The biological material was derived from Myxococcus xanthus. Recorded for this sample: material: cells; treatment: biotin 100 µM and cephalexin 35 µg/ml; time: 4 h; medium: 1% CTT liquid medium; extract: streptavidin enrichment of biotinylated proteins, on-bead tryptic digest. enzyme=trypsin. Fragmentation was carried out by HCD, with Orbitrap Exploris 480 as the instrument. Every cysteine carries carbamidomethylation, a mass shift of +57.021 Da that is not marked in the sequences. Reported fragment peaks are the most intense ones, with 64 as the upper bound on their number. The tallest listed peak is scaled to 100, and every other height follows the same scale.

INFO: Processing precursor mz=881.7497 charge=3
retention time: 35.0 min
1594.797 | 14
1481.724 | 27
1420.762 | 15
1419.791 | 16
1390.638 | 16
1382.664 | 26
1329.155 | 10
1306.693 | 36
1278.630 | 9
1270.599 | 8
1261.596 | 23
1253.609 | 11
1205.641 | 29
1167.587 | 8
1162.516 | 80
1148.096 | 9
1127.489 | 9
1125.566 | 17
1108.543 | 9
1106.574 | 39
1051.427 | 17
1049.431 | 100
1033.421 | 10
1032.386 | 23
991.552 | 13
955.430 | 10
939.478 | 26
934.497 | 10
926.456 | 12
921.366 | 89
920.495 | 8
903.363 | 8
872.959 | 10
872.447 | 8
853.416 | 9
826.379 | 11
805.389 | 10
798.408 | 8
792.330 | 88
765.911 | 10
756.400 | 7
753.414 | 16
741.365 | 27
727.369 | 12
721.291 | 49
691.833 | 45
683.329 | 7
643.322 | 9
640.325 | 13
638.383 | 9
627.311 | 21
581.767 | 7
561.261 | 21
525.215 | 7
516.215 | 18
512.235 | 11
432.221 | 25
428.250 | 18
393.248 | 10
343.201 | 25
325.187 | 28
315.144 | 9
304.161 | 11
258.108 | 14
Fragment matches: y2 = 304.16, y4 = 432.22, y5 = 561.26, y6 = 721.29, y7 = 792.33, y8 = 921.37, y9 = 1049.43, y9^2 = 525.22, y10 = 1162.52, y10^2 = 581.77, y11 = 1261.60, y12 = 1390.64, b4 = 428.25, b6 = 640.33, b7 = 753.41, b9 = 939.48, b10 = 1125.57, b11 = 1253.61, b11^2 = 627.31, b12 = 1382.66, b12^2 = 691.83, b13 = 1481.72, b13^2 = 741.37, b14 = 1594.80, b16^2 = 926.46, y8-18 = 903.36, y9-17 = 1032.39, y9-18^2 = 516.22, b10-17 = 1108.54, b12-17^2 = 683.33, b15-17^2 = 853.42, internal QE = 258.11, internal WQ = 315.14, internal PDLGE = 512.24
First choice: LKGEPDLGEWQEVLQEACEGAER (prob. 99%)
PTMs: only the fixed ones | Elemental formula: C112H175N31O41S | Error: -0.4 ppm | Matched intensity: 69% | Measured neutral mass: 2642.227 Da